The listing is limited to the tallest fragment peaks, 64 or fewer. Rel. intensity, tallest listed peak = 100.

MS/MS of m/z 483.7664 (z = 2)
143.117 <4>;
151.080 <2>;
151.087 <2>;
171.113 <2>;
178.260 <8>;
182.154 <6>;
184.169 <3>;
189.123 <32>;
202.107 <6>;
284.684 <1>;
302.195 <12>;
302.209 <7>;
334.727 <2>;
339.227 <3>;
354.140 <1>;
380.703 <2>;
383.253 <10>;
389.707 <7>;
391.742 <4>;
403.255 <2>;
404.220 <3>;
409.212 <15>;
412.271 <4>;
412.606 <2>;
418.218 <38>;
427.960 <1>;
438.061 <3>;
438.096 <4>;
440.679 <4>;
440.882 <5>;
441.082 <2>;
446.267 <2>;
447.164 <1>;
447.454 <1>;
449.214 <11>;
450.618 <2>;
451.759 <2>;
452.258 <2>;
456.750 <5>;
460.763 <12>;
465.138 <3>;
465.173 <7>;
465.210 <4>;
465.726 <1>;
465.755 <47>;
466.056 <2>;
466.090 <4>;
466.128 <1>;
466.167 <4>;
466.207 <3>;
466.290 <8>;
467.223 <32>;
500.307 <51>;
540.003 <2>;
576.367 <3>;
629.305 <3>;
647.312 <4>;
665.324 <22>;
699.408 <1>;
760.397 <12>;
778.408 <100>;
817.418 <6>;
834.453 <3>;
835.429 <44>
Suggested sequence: EHSLPTLGL [99%]
Theoretical neutral mass: 965.5182 Da
Mass error: +0.1 ppm
Matched intensity: 64%
Cleavages seen: 6 of 8
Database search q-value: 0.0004
Species: Homo sapiens
Measured neutral mass: 965.518 Da
Residues whose order the peaks leave open: E1-S3
Assigned peaks: y2-H2O 171.113, y2 189.123, y3 302.209, b3 354.140, b7-H2O 2+ 380.703, b7 2+ 389.707, y4 403.255, b8-H2O 2+ 409.212, b8 2+ 418.218, b4-H2O 449.214, b4 467.223, y5 500.307, b6-H2O 647.312, b6 665.324, b7-H2O 760.397, b7 778.408, b8-H2O 817.418, b8 835.429

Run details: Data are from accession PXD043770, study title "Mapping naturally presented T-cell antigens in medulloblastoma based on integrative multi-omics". Sample source (organism): Homo sapiens. Sample conditions: material: brain tumor tissue; clinical group: medulloblastoma; extract: HLA class I immunoprecipitation (W6/32). Note that the peptides were measured with no protease digestion. The peptide ions were fragmented by CID; the mass spectrometer was Orbitrap Fusion Lumos.